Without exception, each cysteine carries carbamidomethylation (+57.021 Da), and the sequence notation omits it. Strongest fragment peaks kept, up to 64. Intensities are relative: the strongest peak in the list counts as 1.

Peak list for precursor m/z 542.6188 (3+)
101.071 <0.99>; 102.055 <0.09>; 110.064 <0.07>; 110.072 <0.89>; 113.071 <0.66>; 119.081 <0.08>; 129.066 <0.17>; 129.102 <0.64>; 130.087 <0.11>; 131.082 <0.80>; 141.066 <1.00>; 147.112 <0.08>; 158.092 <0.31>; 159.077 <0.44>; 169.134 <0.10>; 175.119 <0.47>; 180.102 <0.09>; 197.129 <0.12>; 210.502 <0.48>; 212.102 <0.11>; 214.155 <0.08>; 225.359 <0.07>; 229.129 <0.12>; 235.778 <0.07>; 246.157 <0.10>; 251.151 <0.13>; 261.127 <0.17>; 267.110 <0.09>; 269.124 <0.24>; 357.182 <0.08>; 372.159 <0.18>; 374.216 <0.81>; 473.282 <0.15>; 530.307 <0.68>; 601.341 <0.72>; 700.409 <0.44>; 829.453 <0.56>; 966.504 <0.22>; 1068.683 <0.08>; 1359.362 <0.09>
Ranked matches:
1. GTQLM[Oxidation]LHEVAGVGAAR (very strong, 99%)
Modified residues: oxidation on M5; Intensity explained: 76%; Cleavages seen: 10 of 15; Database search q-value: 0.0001; Protein: Probable cytosol aminopeptidase (pepA, Q0K7F5); Location: 65-80; Measured neutral mass: 1624.835 Da
Peak identities:
ion	m/z
Q immonium	101.071
E immonium	102.055
H immonium	110.072
int. AG	129.066
a(2)	131.082
b(2)-H2O	141.066
y(1)-NH3	158.092
b(2)	159.077
y(1)	175.119
y(2)-NH3	229.129
y(2)	246.157
int. LH	251.151
int. LM[Oxidation]	261.127
int. HE	267.110
b(3)-H2O	269.124
y(4)-NH3	357.182
y(4)	374.216
y(5)	473.282
y(6)	530.307
y(7)	601.341
y(8)	700.409
y(9)	829.453
y(10)	966.504

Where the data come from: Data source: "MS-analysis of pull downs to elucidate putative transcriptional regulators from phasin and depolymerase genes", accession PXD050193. Origin (species): Cupriavidus necator H16. Conditions of this sample: strain: Re2058/pCB113 (derived from H16); material: promoter pull-down eluate from crude protein extract; medium: mineral salts medium with canola oil and urea; treatment: promoter DNA pull-down. The digestion used trypsin. MS/MS acquired on Q Exactive HF. These are deconvoluted peaks, so an ion of higher charge, the precursor included, can appear at its 1+ m/z.